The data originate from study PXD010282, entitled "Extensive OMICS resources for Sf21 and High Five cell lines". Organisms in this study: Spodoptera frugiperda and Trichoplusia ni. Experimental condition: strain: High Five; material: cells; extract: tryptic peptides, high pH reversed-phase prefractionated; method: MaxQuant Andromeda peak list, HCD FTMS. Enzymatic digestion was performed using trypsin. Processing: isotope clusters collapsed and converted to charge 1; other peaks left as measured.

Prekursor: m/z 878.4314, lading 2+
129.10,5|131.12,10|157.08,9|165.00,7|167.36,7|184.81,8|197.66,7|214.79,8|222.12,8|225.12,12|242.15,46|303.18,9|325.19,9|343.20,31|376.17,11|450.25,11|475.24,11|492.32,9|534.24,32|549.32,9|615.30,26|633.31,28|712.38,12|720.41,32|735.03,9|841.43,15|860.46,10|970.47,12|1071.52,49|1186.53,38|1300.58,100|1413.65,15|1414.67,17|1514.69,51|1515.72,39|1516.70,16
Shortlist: {"LQTLNDTEEYVFQR": "confident, 99%"}
Mods: none | Molecular formula: C77H118N20O27 | Calculated monoisotopic mass: 1754.8475 Da | Intensity explained: 60% | Bond coverage: 11 of 13 | Protein match: Ultraviolet-B receptor UVR8 (LOC113493236, A0A7E5VF14) | Organism: Trichoplusia ni | Neutral mass: 1754.848 Da
Identified fragments:
129.10,5 unassigned|131.12,10 unassigned|157.08,9 unassigned|165.00,7 unassigned|167.36,7 unassigned|184.81,8 unassigned|197.66,7 unassigned|214.79,8 unassigned|222.12,8 unassigned|225.12,12 b2-NH3|242.15,46 b2|303.18,9 y2|325.19,9 b3-H2O|343.20,31 b3|376.17,11 unassigned|450.25,11 y3|475.24,11 unassigned|492.32,9 unassigned|534.24,32 unassigned|549.32,9 y4|615.30,26 unassigned|633.31,28 unassigned|712.38,12 y5|720.41,32 unassigned|735.03,9 unassigned|841.43,15 y6|860.46,10 unassigned|970.47,12 y7|1071.52,49 y8|1186.53,38 y9|1300.58,100 y10|1413.65,15 y11|1414.67,17 y11 M+1|1514.69,51 y12|1515.72,39 unassigned|1516.70,16 unassigned